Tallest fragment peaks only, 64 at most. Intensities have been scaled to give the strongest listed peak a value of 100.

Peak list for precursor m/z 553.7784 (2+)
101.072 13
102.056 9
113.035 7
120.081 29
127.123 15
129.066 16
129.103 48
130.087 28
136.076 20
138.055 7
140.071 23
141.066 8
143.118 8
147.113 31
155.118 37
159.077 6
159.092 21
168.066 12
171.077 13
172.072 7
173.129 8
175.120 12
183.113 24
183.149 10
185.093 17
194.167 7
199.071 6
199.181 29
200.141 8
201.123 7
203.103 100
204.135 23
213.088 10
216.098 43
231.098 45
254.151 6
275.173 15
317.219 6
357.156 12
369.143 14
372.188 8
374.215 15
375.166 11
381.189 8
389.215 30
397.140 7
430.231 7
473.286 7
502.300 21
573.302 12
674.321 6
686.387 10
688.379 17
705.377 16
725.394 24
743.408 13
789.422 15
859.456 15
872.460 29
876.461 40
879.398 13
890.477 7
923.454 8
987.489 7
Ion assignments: 147.113 [y_1], 204.135 [y_2], 275.173 [y_3], 389.215 [y_4], 502.300 [y_5], 688.379 [y_6], 789.422 [y_7], 876.461 [y_8], 231.098 [b_2], 129.103 [y_1-18], 130.087 [y_1-17], 372.188 [y_4-17], 987.489 [y_9-18], 213.088 [b_2-18], 203.103 [a_2], 357.156 [internal-STW-18], 375.166 [internal-STW], 102.056 [E immonium], 159.092 [W immonium]
ID: TESTWLNAGK
Match probability: 0.99
Modifications: none
Molecular formula: C48H75N13O17
Mass error: +1.7 ppm
Intensity explained: 44%
Bonds covered: 8 of 9
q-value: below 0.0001
Precursor neutral mass: 1105.542 Da
Residues the ladder does not order: T1-E2

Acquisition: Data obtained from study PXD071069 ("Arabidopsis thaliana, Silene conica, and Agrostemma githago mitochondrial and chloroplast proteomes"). Recorded for this sample: organism: Arabidopsis thaliana; strain: Col-0; material: purified chloroplasts from rosette leaves; time: about 9 weeks after sowing; medium: potting mix, short day (10 h light); extract: PreOmics iST lysis, S-trap tryptic digest. Digest: trypsin. The peptide ions were fragmented by HCD; the mass spectrometer was Q Exactive HF.